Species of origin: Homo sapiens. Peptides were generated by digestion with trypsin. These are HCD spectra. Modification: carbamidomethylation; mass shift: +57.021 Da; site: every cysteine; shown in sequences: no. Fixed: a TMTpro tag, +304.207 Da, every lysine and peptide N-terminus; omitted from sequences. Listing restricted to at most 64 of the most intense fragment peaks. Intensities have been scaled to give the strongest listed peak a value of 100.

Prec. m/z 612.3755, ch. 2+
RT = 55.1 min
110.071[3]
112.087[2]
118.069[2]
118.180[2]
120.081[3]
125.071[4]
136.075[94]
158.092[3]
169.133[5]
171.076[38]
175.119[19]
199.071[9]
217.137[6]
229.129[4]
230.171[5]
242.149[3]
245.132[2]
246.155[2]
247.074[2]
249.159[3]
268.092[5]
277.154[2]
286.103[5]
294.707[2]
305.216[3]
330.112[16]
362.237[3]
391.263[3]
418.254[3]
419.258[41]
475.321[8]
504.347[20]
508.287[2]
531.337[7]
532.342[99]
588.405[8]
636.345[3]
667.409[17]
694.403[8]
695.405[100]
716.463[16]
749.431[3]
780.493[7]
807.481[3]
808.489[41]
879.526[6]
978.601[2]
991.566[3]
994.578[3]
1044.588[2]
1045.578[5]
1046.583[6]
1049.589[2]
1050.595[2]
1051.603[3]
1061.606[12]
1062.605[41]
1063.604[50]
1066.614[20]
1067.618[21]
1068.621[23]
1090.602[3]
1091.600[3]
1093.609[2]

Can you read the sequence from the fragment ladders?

At charge 2+, a precursor m/z of 612.3755 gives a neutral mass of 1222.736 Da.

In the y series, reading runs from the C-terminus and begins at water plus a proton (19.018):
y1 175.119: +156.101 = R
y2 246.155: +71.036 = A
y4 508.287: +262.132 = perhaps V + Y (order unknown)
y5 636.345: +128.058 = Q
y6 749.431: +113.086 = L/I
Gap from the last y ion to MH+: 474.31 = perhaps A + V, or G + L/I, after taking off the terminal +304.21 (order unknown)

The b ladder begins at 1.007 (a proton) and is read from the N-terminus:
b1 362.237: +361.230 = G with the terminal +304.21
b2 475.321: +113.084 = L/I
b3 588.405: +113.084 = L/I
b4 716.463: +128.058 = Q
b5 879.526: +163.063 = Y
b6 978.601: +99.075 = V
Step from the final b ion to the whole peptide (MH+ - H2O): 227.13 = perhaps A + R, or L/I + N, or Q + V (order unknown)

Matched to GILQYVAR, 1222.736 Da calc. Telling L from I takes more than these masses.

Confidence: 99%
Explained peaks: 112.087 -> imm. R-NH3, 136.075 -> imm. Y, 158.092 -> y1-NH3, 175.119 -> y1, 229.129 -> y2-NH3, 246.155 -> y2, 305.216 -> whole tag, 362.237 -> b1, 475.321 -> b2, 508.287 -> y4, 588.405 -> b3, 636.345 -> y5, 716.463 -> b4, 749.431 -> y6, 879.526 -> b5, 978.601 -> b6